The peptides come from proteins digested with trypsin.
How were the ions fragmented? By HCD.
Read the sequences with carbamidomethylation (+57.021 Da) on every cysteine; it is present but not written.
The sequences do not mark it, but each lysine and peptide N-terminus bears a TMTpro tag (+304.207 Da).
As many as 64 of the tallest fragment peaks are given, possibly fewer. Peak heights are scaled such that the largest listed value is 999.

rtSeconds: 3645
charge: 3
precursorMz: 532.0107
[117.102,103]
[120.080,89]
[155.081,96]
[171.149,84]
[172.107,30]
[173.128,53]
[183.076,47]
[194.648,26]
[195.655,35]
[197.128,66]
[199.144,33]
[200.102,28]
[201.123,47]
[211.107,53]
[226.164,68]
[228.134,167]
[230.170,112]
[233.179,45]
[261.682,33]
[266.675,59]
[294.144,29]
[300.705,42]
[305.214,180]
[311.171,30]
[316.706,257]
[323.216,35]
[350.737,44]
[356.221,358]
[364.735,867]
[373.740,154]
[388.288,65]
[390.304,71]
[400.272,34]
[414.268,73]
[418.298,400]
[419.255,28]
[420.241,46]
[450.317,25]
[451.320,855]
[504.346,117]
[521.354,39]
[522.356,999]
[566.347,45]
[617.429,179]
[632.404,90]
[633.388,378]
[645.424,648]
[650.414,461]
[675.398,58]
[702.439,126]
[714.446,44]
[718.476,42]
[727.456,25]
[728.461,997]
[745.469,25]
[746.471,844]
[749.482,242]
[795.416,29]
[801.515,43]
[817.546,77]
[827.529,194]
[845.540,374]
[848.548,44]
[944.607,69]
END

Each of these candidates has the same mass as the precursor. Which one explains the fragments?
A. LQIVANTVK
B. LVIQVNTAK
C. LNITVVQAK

C - LNITVVQAK. Matched b and y ions stand at 3 for A, 5 for B and 12 for C.

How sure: 99%
Identified fragments: 451.320 -> y1, 226.164 -> y1(2+), 522.356 -> y2, 261.682 -> y2(2+), 650.414 -> y3, 749.482 -> y4, 848.548 -> y5, 418.298 -> b1, 645.424 -> b3, 746.471 -> b4, 845.540 -> b5, 944.607 -> b6, 632.404 -> y3-H2O, 633.388 -> y3-NH3, 728.461 -> b4-H2O, 827.529 -> b5-H2O, 390.304 -> a1, 504.346 -> a2, 617.429 -> a3, 718.476 -> a4, 817.546 -> a5, 171.149 -> internal VV-CO, 172.107 -> internal QA-CO, 173.128 -> internal TV-CO, 199.144 -> internal VV, 200.102 -> internal QA, 201.123 -> internal TV, 228.134 -> internal NI, 305.214 -> tag ion